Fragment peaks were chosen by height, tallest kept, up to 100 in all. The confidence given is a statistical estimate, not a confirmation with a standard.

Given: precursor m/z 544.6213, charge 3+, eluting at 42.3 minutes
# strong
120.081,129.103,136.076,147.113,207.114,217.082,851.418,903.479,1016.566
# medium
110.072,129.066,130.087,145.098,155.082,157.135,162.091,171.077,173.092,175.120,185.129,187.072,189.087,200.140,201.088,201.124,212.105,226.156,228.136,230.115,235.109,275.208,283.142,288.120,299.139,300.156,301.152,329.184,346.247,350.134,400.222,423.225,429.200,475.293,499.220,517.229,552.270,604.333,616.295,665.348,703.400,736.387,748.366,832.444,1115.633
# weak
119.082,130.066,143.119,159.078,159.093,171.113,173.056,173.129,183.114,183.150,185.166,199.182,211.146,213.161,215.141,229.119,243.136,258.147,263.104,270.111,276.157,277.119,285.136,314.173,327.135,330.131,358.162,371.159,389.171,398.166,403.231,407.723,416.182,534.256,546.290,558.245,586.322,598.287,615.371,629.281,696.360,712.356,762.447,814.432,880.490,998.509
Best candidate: TDATQVLAEVEEAKK
ID confidence: 0.99
PTMs: none
Theoretical neutral mass: 1630.8414 Da
Mass error: +0.4 ppm
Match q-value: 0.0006
Stretches of unproven order: T1-D2
Ion assignments: 129.103 is y1-H2O | 903.479 is y8 | 217.082 is b2 | 1016.566 is y9 | 147.113 is y1 | 189.087 is a2 | 832.444 is y7 | 604.333 is y5 | 703.400 is y6 | 1115.633 is y10 | 130.087 is y1-NH3 | 429.200 is AEVE internal | 283.142 is ATQ-H2O internal | 288.120 is b3 | 275.208 is y2 | 301.152 is ATQ internal | 475.293 is y4 | 300.156 is AEV internal | 346.247 is y3 | 616.295 is b6 | 400.222 is ATQV internal | 517.229 is b5 | 329.184 is TQV internal | 499.220 is b5-H2O | 314.173 is LAE internal | 598.287 is b6-H2O | 371.159 is b4-H2O | 270.111 is b3-H2O | 814.432 is y7-H2O | 389.171 is b4 | 407.723 is y7-H2O^2 | 586.322 is y5-H2O | 416.182 is DATQ internal | 330.131 is EEA internal | 358.162 is EVE internal | 712.356 is b7-NH3

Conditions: Digested with trypsin. For these spectra the fragmentation method was HCD.